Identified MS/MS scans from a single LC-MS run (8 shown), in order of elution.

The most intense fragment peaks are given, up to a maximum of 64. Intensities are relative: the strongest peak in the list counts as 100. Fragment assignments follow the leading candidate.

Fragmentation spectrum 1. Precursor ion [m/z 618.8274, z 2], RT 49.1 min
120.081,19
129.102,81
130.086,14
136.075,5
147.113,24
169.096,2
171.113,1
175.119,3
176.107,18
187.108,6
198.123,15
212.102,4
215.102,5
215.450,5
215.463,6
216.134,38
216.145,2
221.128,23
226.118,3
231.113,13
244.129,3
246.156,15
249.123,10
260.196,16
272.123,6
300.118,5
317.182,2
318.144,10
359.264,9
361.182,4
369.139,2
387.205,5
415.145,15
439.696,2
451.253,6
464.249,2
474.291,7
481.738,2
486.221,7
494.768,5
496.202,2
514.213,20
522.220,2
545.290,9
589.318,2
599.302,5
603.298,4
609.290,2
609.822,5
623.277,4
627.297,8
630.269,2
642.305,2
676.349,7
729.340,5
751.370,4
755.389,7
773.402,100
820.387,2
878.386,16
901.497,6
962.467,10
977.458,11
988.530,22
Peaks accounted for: 147.113 is y1, 260.196 is y2, 359.264 is y3, 474.291 is y4, 589.318 is y5, 676.349 is y6, 773.402 is y7, 387.205 is y7++, 901.497 is y8, 451.253 is y8++, 988.530 is y9, 494.768 is y9++, 545.290 is y10++, 249.123 is b2, 464.249 is b4, 878.386 is b8, 439.696 is b8++, 977.458 is b9, 129.102 is y1-H2O, 130.086 is y1-NH3, 755.389 is y7-H2O, 231.113 is b2-H2O, 318.144 is b3-H2O, 221.128 is a2, 609.822 is parent-H2O++, 187.108 is int. DV-CO, 198.123 is int. SK-H2O, 215.102 is int. DV, 216.134 is int. SK, 300.118 is int. PSD, 317.182 is int. TSK, 415.145 is int. PSDD, 514.213 is int. PSDDV, 627.297 is int. PSDDVL, 120.081 is F immonium
ID: FTSKPSDDVLK (confident)
Elemental formula: C55H89N13O19; Theoretical neutral mass: 1235.6398 Da; Bond coverage: 10 of 10; Measured neutral mass: 1235.640 Da

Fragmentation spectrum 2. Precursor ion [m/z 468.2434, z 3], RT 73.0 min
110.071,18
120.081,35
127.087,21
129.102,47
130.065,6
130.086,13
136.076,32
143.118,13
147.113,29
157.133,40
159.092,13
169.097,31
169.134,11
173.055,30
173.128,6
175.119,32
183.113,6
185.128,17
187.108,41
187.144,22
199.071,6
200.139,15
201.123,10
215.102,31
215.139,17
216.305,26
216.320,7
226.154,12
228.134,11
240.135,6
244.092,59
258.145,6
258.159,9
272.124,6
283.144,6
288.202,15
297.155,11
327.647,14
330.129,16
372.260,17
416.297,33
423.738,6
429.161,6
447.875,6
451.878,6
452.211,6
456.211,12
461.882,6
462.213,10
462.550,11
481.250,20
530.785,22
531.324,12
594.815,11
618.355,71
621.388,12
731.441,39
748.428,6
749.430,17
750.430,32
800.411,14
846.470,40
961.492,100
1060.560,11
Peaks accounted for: 175.119 is y1, 288.202 is y2, 416.297 is y3, 531.324 is y4, 618.355 is y5, 731.441 is y6, 846.470 is y7, 423.738 is y7++, 961.492 is y8, 481.250 is y8++, 1060.560 is y9, 530.785 is y9++, 594.815 is y11++, 215.102 is b2, 272.124 is b3, 200.139 is y3-NH3++, 187.108 is a2, 228.134 is int. GAV, 244.092 is int. DGA, 330.129 is int. VDD
ID: VDGAVDDISDKLR (confident)
Elemental formula: C58H99N17O23; Theoretical neutral mass: 1401.7100 Da; Bond coverage: 11 of 12; Measured neutral mass: 1401.708 Da

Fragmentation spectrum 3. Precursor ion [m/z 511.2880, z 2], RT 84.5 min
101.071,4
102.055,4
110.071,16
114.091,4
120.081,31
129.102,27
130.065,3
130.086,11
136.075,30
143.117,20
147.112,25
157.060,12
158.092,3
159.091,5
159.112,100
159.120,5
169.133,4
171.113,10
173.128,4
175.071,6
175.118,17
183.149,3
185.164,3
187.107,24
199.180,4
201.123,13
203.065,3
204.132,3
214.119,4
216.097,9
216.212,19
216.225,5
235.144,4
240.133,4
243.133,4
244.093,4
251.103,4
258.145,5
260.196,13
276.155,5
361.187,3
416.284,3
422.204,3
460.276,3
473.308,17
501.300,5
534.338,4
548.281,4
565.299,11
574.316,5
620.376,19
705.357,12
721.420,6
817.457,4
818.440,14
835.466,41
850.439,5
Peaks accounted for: 147.112 is y1, 260.196 is y2, 416.284 is y4, 473.308 is y5, 620.376 is y6, 721.420 is y7, 835.466 is y8, 187.107 is b2, 129.102 is y1-H2O, 130.086 is y1-NH3, 817.457 is y8-H2O, 818.440 is y8-NH3, 159.112 is a2, 214.119 is int. VN, 216.097 is int. NT, 361.187 is int. FGGV, 120.081 is F immonium
ID: SVNTFGGVLK (confident)
Elemental formula: C46H76N12O14; Theoretical neutral mass: 1020.5604 Da; Bond coverage: 7 of 9; Measured neutral mass: 1020.561 Da

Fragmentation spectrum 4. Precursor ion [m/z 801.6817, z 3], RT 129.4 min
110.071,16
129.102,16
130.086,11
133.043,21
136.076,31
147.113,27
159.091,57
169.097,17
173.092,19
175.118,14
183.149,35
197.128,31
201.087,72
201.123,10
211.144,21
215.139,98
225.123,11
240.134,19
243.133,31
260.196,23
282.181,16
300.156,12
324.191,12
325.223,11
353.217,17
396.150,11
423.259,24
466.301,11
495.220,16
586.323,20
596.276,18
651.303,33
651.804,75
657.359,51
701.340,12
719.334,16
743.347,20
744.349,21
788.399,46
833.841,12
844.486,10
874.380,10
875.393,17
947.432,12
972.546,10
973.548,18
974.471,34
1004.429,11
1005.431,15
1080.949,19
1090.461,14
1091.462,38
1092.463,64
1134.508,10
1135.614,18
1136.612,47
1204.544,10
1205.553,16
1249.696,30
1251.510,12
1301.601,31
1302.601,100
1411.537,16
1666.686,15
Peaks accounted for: 147.113 is y1, 260.196 is y2, 423.259 is y3, 586.323 is y4, 657.359 is y5, 788.399 is y6, 974.471 is y7, 1134.508 is y8, 1666.686 is y13, 833.841 is y13++, 1080.949 is y17++, 243.133 is b2, 129.102 is y1-H2O, 130.086 is y1-NH3, 225.123 is b2-H2O, 324.191 is b3-H2O, 719.334 is b6-H2O, 947.432 is b8-H2O, 1251.510 is b11-H2O, 1411.537 is b12-H2O, 215.139 is a2, 396.150 is int. EEH, 495.220 is int. VEEH, 110.071 is H immonium, 133.043 is C(cam) immonium, 136.076 is Y immonium, 159.091 is W immonium
ID: ELVEEHPMC[+57.0215]SGC[+57.0215]WMAYYIK (confident)
Elemental formula: C106H155N25O31S4; Theoretical neutral mass: 2402.0204 Da; Bond coverage: 10 of 18; Measured neutral mass: 2402.023 Da

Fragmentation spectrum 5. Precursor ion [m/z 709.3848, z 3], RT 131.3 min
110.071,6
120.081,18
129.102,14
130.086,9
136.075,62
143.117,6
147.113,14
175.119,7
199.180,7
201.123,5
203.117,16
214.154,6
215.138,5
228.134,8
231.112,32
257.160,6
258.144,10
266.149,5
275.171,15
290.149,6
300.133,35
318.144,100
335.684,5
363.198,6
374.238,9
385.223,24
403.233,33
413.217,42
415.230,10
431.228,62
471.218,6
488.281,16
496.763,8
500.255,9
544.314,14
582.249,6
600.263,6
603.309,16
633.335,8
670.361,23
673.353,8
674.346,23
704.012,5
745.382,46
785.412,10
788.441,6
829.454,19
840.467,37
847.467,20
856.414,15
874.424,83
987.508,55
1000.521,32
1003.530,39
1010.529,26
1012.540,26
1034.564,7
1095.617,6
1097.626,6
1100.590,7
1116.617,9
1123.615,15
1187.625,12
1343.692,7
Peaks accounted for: 175.119 is y1, 363.198 is y3, 500.255 is y4, 670.361 is y6, 335.684 is y6++, 840.467 is y8, 1003.530 is y9, 1116.617 is y10, 633.335 is b5, 847.467 is b7, 1010.529 is b8, 1123.615 is b9, 1343.692 is b11, 829.454 is b7-H2O, 415.230 is b7-H2O++, 496.763 is b8-H2O++, 1095.617 is a9, 228.134 is int. GIG, 110.071 is H immonium, 136.075 is Y immonium
ID: RIEYALTYIYGIGLHTSR (confident)
Elemental formula: C98H152N26O27; Theoretical neutral mass: 2125.1320 Da; Bond coverage: 10 of 17; Measured neutral mass: 2125.133 Da

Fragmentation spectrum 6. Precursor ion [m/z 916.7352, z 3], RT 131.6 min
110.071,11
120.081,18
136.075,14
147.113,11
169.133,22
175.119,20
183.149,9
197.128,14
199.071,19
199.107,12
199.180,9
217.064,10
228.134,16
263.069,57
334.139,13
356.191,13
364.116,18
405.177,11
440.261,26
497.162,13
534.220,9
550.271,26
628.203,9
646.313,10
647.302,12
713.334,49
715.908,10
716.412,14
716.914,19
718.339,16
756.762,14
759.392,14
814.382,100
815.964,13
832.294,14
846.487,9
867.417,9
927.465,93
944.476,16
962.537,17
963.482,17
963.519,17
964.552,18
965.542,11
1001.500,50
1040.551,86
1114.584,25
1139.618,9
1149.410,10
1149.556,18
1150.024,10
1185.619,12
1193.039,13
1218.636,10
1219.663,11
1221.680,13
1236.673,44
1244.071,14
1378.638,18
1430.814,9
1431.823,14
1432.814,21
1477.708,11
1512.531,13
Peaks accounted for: 175.119 is y1, 550.271 is y4, 713.334 is y5, 814.382 is y6, 927.465 is y7, 1040.551 is y8, 1139.618 is y9, 1236.673 is y10, 1193.039 is y20++, 263.069 is b2, 364.116 is b3, 1512.531 is b13, 756.762 is b13++, 199.071 is b2-CH4SO, 169.133 is int. PV-CO, 197.128 is int. PV, 334.139 is int. EGF, 497.162 is int. HEDD, 110.071 is H immonium, 120.081 is F immonium, 136.075 is Y immonium
ID: M[+15.9949]DTSTEGFMHEDDPVLLTYNNFR (probable)
Elemental formula: C118H174N30O42S2; Theoretical neutral mass: 2747.1843 Da; Bond coverage: 10 of 22; Measured neutral mass: 2747.184 Da

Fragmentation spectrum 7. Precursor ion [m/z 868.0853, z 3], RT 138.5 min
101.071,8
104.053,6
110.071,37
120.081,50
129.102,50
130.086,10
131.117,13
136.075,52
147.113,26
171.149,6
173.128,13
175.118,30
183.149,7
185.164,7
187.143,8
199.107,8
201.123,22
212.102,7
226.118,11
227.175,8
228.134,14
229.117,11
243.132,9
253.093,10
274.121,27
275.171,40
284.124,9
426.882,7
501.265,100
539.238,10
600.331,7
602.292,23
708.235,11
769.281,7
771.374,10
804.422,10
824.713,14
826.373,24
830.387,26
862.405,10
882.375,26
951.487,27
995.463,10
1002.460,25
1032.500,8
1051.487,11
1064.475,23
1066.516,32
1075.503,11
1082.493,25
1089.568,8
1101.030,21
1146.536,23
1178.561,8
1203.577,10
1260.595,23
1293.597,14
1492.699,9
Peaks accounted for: 147.113 is y1, 275.171 is y3, 501.265 is y5, 600.331 is y6, 804.422 is y8, 951.487 is y9, 1066.516 is y10, 1203.577 is y11, 602.292 is y11++, 1260.595 is y12, 1032.500 is y19++, 1101.030 is y20++, 830.387 is y22+++, 274.121 is b2, 539.238 is b4, 882.375 is b7, 995.463 is b8, 1082.493 is b9, 826.373 is b14++, 1051.487 is b18++, 129.102 is y1-H2O, 130.086 is y1-NH3, 201.123 is y2-NH3, 1064.475 is b9-H2O, 1178.561 is b10-NH3, 862.405 is parent-NH3+++, 229.117 is int. DL, 253.093 is int. HD, 284.124 is int. PEG, 101.071 is Q immonium, 110.071 is H immonium, 120.081 is F immonium
ID: LC[+57.0215]QHDLDISIFGHDFGFVPEGAK (confident)
Elemental formula: C118H172N30O35S; Theoretical neutral mass: 2601.2322 Da; Bond coverage: 16 of 22; Measured neutral mass: 2601.234 Da

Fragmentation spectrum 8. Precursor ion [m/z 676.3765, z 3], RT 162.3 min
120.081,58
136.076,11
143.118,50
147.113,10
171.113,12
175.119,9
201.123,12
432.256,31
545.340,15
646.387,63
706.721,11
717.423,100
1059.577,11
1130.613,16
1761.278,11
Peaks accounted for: 175.119 is y1, 432.256 is y4, 545.340 is y5, 646.387 is y6, 717.423 is y7, 1059.577 is y10, 1130.613 is y11
ID: GVITLADNIADNIATIASVR (probable)
Elemental formula: C87H151N25O30; Theoretical neutral mass: 2026.1059 Da; Bond coverage: 7 of 19; Measured neutral mass: 2026.108 Da

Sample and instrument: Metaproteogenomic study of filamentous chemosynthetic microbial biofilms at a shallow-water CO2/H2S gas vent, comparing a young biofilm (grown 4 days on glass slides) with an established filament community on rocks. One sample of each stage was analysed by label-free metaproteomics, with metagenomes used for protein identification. Proteins extracted in Laemmli buffer with DTT, sonication, 95 °C, then urea; SDS-PAGE in-gel tryptic digest; label-free nanoLC-MS/MS on C18 with Q Exactive HF, data-dependent top-20 HCD; X!Tandem search against metagenomes. Experimental condition: organism: microbial mat metagenome (Epsilon- and Gammaproteobacteria); material: filamentous microbial biofilm; setting: shallow-water marine gas vent, about 3 m depth; extract: total protein, Laemmli buffer and urea, in-gel trypsin digest; method: label-free nanoLC-MS/MS, C18, Q Exactive HF, data-dependent acquisition. The digesting enzyme was trypsin.